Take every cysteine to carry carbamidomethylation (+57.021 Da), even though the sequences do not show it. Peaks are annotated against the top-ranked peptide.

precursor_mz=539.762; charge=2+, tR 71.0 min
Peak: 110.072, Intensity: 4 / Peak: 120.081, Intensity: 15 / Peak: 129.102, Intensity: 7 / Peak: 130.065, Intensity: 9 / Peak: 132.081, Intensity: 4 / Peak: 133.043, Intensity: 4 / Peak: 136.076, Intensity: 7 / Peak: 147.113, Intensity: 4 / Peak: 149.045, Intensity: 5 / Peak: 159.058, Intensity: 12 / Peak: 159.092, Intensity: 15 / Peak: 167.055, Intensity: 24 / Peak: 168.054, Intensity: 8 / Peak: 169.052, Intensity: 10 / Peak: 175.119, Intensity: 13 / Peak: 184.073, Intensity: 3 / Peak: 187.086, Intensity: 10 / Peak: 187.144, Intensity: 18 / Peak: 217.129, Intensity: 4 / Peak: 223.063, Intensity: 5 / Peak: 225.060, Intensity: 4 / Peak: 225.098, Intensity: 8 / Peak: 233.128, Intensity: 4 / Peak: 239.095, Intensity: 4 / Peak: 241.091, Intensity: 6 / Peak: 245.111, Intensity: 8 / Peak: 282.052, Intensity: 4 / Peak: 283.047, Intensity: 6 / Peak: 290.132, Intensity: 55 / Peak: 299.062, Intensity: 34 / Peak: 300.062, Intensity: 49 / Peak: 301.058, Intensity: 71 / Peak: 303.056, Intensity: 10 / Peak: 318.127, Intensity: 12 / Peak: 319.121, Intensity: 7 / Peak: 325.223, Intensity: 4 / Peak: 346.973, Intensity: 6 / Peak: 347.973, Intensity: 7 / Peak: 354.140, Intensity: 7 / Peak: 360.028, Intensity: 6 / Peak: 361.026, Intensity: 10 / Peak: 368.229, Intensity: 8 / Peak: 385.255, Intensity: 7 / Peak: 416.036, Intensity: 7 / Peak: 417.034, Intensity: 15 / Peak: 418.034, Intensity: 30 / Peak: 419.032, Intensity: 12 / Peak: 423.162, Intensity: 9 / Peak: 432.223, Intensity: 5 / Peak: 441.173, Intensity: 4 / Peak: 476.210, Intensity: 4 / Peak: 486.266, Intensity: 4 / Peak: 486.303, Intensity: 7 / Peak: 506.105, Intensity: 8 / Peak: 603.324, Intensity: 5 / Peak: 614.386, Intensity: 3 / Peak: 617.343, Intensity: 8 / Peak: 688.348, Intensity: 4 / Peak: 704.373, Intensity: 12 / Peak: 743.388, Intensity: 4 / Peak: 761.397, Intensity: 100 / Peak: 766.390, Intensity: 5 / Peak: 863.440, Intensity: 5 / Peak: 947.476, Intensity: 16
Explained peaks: 175.119 = y1 | 385.255 = y3 | 486.303 = y4 | 617.343 = y5 | 704.373 = y6 | 761.397 = y7 | 947.476 = y8 | 318.127 = b2 | 368.229 = y3-NH3 | 743.388 = y7-H2O | 290.132 = a2 | 159.092 = imm(W)
Proposed sequence: MWGSMTPLR
Estimated probability: 99%
PTMs: none | Calculated mass: 1077.5100 Da | Backbone bonds with an ion: 7 of 8 | Source protein: RNA helicase (A0A0F7SVN7) | Protein positions: 1154-1162

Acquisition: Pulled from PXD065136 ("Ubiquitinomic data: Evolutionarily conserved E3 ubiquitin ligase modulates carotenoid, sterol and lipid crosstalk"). Sample organism: Phaffia rhodozyma. Sample conditions: strain: CBS 6938; material: cells; time: 12 h culture; extract: K-ε-GG ubiquitin remnant peptide enrichment. The proteins had been digested by trypsin. Measured on Q Exactive HF-X (HCD).